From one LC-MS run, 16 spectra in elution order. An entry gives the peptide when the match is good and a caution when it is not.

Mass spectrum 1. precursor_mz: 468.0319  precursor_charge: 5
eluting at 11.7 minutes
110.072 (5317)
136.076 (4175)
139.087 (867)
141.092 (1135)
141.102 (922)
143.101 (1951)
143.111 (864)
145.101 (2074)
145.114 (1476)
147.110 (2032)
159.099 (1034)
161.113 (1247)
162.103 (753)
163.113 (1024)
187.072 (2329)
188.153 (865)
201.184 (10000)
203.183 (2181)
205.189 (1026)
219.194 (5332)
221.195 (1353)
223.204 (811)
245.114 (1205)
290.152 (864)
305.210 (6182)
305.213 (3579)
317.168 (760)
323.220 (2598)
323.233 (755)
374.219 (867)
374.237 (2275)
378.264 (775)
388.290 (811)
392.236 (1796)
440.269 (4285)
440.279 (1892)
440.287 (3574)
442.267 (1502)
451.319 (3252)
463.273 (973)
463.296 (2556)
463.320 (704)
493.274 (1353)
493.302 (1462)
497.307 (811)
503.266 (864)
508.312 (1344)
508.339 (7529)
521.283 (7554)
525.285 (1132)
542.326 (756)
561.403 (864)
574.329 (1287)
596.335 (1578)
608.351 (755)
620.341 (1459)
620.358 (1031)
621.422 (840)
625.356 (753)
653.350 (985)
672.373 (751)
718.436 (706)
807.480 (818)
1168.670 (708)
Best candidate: unknown

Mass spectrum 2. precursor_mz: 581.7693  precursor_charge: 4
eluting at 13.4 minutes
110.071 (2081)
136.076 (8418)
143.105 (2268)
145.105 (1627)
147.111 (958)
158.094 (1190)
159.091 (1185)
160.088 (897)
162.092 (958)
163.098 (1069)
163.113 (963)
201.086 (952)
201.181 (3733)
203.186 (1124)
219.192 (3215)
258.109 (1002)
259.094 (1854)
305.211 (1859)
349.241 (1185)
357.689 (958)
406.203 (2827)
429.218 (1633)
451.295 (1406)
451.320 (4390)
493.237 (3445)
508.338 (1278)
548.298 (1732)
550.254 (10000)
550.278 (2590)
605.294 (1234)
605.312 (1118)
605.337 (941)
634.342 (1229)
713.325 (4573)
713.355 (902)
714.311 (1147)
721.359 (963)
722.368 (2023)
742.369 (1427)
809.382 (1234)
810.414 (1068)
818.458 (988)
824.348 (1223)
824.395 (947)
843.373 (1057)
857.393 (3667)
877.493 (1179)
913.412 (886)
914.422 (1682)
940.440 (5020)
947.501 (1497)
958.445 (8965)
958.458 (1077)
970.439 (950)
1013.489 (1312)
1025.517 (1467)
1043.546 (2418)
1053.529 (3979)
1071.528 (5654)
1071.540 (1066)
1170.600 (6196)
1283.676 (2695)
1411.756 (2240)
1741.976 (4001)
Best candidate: no confident match

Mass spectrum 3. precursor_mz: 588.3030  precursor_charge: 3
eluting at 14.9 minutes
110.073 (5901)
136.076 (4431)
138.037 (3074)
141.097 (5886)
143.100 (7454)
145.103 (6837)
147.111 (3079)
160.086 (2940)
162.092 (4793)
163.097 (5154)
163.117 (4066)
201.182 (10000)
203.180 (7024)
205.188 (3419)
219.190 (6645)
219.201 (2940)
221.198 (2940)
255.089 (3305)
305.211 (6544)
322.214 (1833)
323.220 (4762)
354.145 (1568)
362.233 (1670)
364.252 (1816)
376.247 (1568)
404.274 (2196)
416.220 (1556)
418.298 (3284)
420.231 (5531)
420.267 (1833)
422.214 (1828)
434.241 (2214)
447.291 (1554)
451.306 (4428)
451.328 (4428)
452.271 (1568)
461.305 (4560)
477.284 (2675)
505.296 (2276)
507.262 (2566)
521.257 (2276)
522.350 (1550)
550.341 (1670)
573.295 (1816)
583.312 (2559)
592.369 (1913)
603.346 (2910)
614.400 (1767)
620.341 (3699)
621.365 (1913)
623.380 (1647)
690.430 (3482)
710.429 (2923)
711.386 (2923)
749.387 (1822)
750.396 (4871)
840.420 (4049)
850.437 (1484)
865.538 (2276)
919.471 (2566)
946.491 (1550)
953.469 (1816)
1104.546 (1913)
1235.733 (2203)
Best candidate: no peptide assigned

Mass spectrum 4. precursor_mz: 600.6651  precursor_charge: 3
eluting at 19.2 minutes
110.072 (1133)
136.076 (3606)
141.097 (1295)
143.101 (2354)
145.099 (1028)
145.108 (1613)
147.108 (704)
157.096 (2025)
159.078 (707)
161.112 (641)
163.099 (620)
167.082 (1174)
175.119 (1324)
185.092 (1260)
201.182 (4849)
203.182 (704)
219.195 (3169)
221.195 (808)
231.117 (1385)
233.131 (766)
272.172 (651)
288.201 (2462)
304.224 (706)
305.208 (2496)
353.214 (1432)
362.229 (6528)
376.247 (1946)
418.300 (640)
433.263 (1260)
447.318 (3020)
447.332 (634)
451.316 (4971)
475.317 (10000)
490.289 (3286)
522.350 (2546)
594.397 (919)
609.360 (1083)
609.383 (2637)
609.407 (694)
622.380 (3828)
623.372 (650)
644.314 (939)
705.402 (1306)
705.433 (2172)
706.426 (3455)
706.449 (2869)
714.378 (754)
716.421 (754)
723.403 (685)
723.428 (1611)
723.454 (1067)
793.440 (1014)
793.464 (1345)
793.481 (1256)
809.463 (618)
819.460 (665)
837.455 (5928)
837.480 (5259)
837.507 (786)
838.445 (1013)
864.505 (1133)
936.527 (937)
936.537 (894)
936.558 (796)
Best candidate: [iTRAQ8plex]-SSSSVLASAPSAK[iTRAQ8plex]
Chance of being right: 0.60
Not ruled out: another sequence or form (0.40)
Assigned peaks: y1 (451.316); y3 (609.383); y2 (522.350); y6 (864.505); y10-NH3++ (609.360); b7 (936.527)

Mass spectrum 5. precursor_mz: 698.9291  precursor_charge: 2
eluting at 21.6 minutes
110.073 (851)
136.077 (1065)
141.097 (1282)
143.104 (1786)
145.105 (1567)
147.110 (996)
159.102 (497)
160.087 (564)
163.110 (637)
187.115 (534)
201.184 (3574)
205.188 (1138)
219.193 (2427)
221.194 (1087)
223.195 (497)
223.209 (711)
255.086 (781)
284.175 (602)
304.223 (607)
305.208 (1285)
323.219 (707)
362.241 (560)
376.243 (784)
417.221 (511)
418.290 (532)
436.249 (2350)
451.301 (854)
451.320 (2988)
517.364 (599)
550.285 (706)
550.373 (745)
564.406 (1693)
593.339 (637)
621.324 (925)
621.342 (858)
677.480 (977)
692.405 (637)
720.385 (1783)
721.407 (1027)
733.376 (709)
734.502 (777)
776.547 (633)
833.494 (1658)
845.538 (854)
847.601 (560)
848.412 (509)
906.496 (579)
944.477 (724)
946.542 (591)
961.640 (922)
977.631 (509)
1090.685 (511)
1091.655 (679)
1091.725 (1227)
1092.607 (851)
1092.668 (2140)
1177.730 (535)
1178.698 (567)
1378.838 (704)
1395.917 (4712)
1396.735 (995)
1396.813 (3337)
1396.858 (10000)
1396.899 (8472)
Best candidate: [iTRAQ8plex]-MNAVLLK[iTRAQ8plex]
Chance of being right: 0.85
Not ruled out: another sequence or form (0.15)
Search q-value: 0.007
Order taken from the database: none
Assigned peaks: y1 (451.320); b1 (436.249); y2 (564.406); b5 (833.494); y3 (677.480); y6 (961.640); b3 (621.342); a3 (593.339); y4 (776.547); y5 (847.601)

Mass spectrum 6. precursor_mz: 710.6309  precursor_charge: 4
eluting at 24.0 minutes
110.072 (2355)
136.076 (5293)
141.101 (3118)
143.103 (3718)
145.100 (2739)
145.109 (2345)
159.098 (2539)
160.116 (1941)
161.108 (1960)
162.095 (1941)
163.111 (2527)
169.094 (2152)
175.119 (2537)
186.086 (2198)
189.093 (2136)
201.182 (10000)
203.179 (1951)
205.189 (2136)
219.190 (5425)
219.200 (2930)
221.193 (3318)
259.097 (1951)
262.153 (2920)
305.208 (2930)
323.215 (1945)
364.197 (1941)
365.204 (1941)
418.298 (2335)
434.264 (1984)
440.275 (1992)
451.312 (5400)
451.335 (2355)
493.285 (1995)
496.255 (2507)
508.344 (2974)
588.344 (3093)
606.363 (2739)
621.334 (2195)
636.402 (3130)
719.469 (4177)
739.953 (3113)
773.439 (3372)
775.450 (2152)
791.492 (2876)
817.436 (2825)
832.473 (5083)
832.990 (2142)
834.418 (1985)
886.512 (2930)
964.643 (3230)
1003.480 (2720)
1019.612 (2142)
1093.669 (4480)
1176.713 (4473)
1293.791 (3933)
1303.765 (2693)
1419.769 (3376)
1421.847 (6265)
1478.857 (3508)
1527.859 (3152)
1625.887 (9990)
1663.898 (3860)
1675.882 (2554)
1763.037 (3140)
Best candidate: [iTRAQ8plex]-TSILVSEEDEQATIVEPSK[iTRAQ8plex]R
Chance of being right: 0.45
Not ruled out: another sequence or form (0.55)
Assigned peaks: b4 (719.469); y4 (791.492); y1 (175.119); y6 (1019.612); b2 (493.285)

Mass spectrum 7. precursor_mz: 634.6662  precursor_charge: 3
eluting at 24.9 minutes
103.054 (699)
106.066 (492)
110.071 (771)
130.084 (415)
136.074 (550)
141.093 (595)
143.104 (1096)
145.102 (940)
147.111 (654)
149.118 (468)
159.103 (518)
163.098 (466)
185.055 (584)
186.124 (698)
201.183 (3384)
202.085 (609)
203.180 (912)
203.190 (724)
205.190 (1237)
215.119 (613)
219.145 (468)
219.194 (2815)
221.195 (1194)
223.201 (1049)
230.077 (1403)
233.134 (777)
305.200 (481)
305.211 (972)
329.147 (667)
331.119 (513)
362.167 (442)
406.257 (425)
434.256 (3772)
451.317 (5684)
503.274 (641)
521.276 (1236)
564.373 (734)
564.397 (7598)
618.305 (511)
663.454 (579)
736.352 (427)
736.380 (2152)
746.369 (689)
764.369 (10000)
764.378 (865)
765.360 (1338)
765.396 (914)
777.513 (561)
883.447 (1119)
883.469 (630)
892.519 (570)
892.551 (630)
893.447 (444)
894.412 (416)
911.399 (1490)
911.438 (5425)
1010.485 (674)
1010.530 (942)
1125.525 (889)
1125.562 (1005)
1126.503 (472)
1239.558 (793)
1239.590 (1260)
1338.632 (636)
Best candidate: unidentified

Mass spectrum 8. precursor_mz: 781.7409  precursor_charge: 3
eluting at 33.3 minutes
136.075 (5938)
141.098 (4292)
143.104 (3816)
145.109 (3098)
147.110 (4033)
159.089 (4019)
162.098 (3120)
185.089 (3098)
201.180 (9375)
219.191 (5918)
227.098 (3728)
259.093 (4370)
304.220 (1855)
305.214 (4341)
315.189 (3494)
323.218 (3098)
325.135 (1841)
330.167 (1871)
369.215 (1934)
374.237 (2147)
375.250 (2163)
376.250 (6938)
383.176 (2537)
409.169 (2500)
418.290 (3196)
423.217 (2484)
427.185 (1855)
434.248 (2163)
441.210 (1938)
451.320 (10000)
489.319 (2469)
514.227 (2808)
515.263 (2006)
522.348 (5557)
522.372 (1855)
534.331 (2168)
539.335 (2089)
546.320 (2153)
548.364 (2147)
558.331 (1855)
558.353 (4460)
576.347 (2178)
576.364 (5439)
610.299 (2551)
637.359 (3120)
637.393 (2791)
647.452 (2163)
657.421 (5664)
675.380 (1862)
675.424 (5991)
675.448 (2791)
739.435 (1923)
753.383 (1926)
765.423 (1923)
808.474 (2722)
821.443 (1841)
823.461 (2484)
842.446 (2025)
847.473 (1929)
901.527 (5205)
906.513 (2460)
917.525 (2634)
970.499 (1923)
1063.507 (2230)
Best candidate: unidentified

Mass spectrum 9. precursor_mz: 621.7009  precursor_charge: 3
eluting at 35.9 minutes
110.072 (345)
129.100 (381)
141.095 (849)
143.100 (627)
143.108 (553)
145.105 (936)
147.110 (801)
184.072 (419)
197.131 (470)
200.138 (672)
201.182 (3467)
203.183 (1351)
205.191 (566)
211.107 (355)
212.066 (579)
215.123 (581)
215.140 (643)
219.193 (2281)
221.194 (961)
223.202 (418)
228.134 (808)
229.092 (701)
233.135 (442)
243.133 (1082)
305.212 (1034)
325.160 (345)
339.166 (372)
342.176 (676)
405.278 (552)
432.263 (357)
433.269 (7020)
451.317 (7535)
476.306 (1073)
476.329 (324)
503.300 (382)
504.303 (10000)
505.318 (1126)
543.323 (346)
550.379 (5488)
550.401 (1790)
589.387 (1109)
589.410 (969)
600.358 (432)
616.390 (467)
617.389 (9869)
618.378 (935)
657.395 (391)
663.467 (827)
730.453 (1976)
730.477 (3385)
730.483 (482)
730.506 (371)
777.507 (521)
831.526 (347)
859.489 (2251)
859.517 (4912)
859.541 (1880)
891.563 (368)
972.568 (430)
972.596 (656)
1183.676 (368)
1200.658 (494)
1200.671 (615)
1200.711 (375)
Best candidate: [iTRAQ8plex]-QINQAARGGLVK[iTRAQ8plex]
Chance of being right: 0.80
Not ruled out: another sequence or form (0.20)
Assigned peaks: y1 (451.317); b1 (433.269); y2 (550.379); b5 (859.489); whole tag (305.212); y3 (663.467); internal GGL (228.134); b9 (1200.671); a1 (405.278); y5 (777.507)

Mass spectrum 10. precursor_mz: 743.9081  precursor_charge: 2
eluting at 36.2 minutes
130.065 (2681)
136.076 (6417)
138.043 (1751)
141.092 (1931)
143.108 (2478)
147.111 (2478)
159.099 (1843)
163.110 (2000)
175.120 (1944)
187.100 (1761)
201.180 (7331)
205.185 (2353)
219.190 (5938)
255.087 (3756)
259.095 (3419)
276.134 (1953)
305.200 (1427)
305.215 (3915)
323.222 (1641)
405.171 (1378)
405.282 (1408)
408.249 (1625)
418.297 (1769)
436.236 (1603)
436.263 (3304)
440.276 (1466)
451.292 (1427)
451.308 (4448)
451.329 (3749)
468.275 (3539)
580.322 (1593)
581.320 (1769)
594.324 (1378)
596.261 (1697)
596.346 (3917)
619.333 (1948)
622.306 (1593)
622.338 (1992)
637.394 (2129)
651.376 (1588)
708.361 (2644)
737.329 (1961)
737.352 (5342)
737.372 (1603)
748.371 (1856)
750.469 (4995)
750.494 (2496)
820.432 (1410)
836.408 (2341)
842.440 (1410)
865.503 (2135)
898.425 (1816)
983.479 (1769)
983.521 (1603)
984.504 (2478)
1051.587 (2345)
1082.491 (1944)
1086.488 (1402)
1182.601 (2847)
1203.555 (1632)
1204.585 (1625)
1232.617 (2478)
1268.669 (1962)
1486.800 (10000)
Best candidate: [iTRAQ8plex]-MWDLDAK[iTRAQ8plex]
Chance of being right: 0.40
Not ruled out: another sequence or form (0.60)
Assigned peaks: b3 (737.352); y4 (750.469); whole tag (305.215); y1 (451.329); b1 (436.263); y6 (1051.587); y5 (865.503); y3 (637.394); b2 (622.338)

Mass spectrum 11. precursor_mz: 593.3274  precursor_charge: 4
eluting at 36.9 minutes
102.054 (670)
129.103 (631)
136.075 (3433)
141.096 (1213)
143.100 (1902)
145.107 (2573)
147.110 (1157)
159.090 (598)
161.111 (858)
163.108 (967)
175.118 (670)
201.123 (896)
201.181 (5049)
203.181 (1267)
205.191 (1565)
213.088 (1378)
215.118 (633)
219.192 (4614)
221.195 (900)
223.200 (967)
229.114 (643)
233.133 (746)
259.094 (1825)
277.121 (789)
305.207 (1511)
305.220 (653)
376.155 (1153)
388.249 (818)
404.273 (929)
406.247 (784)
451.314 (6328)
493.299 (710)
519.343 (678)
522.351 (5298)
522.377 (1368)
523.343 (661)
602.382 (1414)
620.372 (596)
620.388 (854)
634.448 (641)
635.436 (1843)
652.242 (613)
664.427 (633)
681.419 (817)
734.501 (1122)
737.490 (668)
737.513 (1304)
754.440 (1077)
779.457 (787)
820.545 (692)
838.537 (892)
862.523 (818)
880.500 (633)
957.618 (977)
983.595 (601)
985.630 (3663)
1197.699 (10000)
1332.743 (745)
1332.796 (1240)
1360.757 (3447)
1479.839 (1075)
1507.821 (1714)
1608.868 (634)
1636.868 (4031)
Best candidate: not identified

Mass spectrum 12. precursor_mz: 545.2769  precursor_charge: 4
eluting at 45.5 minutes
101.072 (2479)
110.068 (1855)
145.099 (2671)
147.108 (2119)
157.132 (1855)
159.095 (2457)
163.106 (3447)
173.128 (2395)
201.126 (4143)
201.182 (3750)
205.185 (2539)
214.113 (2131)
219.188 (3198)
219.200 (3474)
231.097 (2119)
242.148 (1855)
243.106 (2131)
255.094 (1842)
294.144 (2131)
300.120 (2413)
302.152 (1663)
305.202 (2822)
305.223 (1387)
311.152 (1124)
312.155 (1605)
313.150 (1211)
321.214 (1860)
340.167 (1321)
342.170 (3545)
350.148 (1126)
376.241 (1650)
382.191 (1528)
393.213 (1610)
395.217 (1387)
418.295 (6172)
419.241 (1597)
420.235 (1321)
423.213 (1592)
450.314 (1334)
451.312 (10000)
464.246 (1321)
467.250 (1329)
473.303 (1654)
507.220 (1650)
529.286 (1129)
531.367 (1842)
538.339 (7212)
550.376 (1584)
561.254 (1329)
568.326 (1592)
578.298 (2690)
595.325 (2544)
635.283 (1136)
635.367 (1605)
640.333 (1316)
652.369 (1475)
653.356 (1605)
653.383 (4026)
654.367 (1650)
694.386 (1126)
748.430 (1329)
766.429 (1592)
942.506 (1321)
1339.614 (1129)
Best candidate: unidentified

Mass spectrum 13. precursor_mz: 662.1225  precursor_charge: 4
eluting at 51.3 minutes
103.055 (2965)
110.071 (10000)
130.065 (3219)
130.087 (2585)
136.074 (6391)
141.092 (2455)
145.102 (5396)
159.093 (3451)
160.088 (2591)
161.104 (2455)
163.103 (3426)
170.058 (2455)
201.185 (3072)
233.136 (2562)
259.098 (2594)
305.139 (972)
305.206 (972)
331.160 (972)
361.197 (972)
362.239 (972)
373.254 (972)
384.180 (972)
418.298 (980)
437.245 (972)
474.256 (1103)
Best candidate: unassigned

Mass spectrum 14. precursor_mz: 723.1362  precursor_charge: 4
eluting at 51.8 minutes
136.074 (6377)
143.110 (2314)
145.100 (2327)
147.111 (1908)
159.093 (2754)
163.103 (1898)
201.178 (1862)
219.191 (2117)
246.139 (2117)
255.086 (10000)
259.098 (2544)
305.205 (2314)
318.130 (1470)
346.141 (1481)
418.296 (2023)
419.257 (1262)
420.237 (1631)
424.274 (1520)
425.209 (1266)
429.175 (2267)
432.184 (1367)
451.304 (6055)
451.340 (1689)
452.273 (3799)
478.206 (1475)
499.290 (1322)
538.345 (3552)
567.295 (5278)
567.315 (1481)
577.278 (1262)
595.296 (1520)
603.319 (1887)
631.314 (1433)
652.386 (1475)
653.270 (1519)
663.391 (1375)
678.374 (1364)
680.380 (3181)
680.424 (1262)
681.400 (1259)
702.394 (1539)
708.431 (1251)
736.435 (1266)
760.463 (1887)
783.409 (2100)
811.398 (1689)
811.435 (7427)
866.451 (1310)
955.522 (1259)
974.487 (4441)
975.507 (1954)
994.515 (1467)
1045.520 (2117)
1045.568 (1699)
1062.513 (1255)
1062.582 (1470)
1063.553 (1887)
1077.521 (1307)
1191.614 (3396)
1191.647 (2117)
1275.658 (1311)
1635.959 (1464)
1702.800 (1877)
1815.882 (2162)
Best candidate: no reliable match

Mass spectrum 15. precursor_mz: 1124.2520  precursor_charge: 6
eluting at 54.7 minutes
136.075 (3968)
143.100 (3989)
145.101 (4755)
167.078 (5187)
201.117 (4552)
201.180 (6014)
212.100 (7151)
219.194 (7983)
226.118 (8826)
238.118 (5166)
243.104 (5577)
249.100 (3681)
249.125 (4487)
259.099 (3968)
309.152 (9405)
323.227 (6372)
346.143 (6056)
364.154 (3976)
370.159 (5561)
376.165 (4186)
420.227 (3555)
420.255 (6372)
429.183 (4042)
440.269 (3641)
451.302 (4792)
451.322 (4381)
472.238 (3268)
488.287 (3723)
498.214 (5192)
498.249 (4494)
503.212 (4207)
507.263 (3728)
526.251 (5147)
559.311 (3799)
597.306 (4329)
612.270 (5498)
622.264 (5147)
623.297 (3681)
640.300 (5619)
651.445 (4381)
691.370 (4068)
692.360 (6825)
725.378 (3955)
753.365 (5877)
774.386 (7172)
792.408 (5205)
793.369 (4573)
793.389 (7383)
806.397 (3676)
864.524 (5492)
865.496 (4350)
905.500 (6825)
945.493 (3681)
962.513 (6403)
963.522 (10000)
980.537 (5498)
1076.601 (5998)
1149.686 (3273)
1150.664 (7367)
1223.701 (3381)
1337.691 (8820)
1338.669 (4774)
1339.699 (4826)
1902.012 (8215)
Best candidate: unidentified

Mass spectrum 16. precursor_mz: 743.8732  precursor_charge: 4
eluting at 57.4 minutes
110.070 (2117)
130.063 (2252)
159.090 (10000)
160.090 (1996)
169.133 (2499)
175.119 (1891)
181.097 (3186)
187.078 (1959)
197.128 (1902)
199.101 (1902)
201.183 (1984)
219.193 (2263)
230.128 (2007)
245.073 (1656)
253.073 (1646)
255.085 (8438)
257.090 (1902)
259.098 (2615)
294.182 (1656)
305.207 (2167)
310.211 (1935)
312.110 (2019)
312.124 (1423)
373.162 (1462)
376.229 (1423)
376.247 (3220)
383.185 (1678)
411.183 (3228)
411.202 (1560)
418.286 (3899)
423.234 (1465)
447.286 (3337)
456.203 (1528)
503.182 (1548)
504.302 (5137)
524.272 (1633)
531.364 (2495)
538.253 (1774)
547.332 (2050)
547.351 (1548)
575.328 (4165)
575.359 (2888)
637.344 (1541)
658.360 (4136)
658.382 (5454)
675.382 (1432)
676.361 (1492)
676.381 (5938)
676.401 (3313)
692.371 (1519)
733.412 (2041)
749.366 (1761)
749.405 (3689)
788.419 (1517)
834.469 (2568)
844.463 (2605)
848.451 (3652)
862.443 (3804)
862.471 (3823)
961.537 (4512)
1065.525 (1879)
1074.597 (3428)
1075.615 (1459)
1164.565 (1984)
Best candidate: unidentified

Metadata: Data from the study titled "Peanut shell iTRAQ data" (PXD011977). Sample origin: Arachis hypogaea. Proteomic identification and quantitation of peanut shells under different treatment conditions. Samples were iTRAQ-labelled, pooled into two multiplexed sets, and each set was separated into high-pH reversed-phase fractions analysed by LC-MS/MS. Sample details: run type: fraction series; material: shell; extract: high-pH reversed-phase peptide fraction; itraq channels: mixed treatment conditions. Proteins were cut into peptides with trypsin. The measurements were made on TripleTOF 5600.